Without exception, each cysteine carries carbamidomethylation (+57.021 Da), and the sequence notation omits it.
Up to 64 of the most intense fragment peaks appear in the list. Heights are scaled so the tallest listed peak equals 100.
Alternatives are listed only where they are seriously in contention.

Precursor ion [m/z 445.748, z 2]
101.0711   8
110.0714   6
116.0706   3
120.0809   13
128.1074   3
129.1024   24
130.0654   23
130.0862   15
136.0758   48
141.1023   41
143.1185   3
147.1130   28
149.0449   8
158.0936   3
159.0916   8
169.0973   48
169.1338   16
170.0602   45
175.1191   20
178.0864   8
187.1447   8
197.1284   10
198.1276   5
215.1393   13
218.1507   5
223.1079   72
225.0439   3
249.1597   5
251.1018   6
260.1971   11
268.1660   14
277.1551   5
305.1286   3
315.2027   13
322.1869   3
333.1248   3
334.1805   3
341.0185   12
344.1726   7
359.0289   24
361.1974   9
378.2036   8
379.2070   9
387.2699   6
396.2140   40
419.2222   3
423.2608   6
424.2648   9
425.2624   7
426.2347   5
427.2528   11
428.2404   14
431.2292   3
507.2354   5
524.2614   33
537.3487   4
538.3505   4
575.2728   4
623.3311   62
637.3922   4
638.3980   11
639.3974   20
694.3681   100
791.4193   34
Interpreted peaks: 175.12 y1, 361.20 y2, 524.26 y3, 623.33 y4, 694.37 y5, 791.42 y6, 396.21 y6 2+, 197.13 b2, 268.17 b3, 158.09 y1-NH3, 344.17 y2-NH3, 507.24 y3-NH3, 169.13 a2, 141.10 int. PA-CO, 169.10 int. PA, 431.23 int. PAVY, 136.08 Y immonium, 159.09 W immonium
Call: VPAVYWR (very high)
PTMs: none | Formula: C44H63N11O9 | Share of listed intensity explained: 50% | Measured neutral mass: 889.481 Da | Stretches of unproven order: none

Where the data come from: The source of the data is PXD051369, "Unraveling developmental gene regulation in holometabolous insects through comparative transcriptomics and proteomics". Biological source: Bombyx mori. Sample conditions: material: whole animal; time: egg, freshly laid (white); stage: egg. Digestion was done with trypsin. Peptides were fragmented with HCD and the spectra were recorded on Orbitrap Exploris 480.